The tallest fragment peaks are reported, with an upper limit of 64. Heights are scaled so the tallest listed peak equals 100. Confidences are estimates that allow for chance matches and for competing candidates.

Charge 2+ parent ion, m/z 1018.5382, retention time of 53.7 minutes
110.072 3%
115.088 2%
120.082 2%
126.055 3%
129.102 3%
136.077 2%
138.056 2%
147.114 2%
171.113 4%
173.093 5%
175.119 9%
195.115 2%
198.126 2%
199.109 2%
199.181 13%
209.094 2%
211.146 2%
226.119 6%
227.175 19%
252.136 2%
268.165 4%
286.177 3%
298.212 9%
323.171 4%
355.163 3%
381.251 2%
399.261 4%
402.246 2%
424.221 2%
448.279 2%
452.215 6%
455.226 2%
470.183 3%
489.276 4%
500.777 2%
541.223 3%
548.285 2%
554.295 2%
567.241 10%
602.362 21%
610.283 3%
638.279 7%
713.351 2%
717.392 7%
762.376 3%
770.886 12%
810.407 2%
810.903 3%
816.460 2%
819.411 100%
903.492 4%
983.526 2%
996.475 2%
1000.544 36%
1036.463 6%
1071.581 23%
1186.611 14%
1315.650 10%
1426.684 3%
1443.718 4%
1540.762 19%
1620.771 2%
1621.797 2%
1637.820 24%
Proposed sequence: ILATPPQEDAPSVDISNIR - very high
Elemental formula: C88H146N24O31
Calculated mass: 2035.0586 Da
Backbone bonds with an ion: 16 of 18
Protein match: Transketolase (TKT, G1TAH7)
Neutral mass: 2035.062 Da
Order not fixed by the main ion series: N17-I18
Peak identities: 171.113 [internal TP-CO] | 173.093 [internal AT] | 175.119 [y(1)] | 195.115 [internal PP] | 198.126 [internal PQ-CO] | 199.109 [internal TP] | 199.181 [a(2)] | 226.119 [internal PQ] | 227.175 [b(2)] | 268.165 [internal LAT-H2O] | 286.177 [internal LAT] | 298.212 [b(3)] | 323.171 [internal PPQ] | 355.163 [internal PQE] | 381.251 [b(4)-H2O] | 399.261 [b(4)] | 402.246 [y(3)] | 424.221 [internal TPPQ] | 452.215 [internal PPQE] | 489.276 [y(4)] | 500.777 [y(9)++] | 541.223 [internal PQEDA] | 567.241 [internal PPQED] | 602.362 [y(5)] | 638.279 [internal PPQEDA] | 713.351 [y(13)-H2O++] | 717.392 [y(6)] | 762.376 [y(14)-NH3++] | 770.886 [y(14)++] | 810.407 [y(15)-H2O++] | 810.903 [y(15)-NH3++] | 816.460 [y(7)] | 819.411 [y(15)++] | 903.492 [y(8)] | 983.526 [y(9)-NH3] | 1000.544 [y(9)] | 1071.581 [y(10)] | 1186.611 [y(11)] | 1315.650 [y(12)] | 1426.684 [y(13)-NH3] | 1443.718 [y(13)] | 1540.762 [y(14)] | 1637.820 [y(15)]

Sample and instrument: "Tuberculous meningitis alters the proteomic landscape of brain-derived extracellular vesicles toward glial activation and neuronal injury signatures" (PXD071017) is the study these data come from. The biological material was derived from Oryctolagus cuniculus. Brain tissue EVs isolated by differential centrifugation and size exclusion chromatography; SDS solubilization, trypsin/LysC digestion, C18 desalting; nanoLC-MS/MS on Orbitrap Exploris 240, 110 min gradient, label-free. Proteins were digested with trypsin. Instrument used: Orbitrap Exploris 240.